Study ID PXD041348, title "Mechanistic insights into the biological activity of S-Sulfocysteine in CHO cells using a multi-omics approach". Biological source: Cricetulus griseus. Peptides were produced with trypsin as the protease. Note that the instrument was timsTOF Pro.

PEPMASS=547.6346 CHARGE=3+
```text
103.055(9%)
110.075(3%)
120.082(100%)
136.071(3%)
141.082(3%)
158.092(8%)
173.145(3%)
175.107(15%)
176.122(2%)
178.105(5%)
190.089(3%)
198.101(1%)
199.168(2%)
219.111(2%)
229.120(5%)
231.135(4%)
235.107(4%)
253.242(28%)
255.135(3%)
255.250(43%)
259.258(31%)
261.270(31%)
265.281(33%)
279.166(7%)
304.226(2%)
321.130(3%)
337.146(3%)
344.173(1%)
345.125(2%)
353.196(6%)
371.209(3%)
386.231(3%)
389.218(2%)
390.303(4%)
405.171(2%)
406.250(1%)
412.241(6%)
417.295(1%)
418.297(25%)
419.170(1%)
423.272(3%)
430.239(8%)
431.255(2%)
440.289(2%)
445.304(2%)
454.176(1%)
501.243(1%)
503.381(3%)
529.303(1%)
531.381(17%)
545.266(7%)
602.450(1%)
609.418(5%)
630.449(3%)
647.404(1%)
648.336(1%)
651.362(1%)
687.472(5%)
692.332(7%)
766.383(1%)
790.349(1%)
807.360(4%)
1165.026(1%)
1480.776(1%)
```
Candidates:
  (+304.21)-LIVGFDFDGTPR, firm
Formula: C70[13C]7H118N16[15N]2O21
Precursor mass error: -4.6 ppm
Explained intensity: 40%
Cleavages seen: 8 of 11
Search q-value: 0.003
Neutral mass: 1639.882 Da
Peptide ends: one end was not made by the enzyme
Order not fixed by the main ion series: G9-R12
Peak assignments: 120.082 -> Imm-F, 418.297 -> b1, 531.381 -> b2, 430.239 -> y4, 158.092 -> y1-NH3, 545.266 -> y5, 692.332 -> y6, 687.472 -> b4, 178.105 -> y3-H2O++, 390.303 -> a1, 807.360 -> y7, 503.381 -> a2, 630.449 -> b3, 602.450 -> a3